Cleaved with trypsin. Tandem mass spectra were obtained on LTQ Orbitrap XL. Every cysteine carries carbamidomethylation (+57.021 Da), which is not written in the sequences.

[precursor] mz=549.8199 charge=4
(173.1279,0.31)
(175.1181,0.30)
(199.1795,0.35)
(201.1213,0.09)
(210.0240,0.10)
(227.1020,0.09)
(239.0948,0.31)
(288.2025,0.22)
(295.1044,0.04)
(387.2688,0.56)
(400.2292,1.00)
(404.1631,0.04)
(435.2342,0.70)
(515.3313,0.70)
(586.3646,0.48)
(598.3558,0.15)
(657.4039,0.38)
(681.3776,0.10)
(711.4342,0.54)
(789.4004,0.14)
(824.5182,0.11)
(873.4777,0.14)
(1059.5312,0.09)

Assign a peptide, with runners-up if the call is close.
- VDKAAILLLSLGETDAAQVLR 99%

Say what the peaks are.
y4 = 515.3313 | y3 = 387.2688 | b7 = 711.4342 | y5 = 586.3646 | y6 = 657.4039 | int. LS-28 = 173.1279 | y1 = 175.1181 | y2 = 288.2025 | b6 = 598.3558 | y8 = 873.4777 | b8 = 824.5182 | y10 = 1059.5312 | int. LS = 201.1213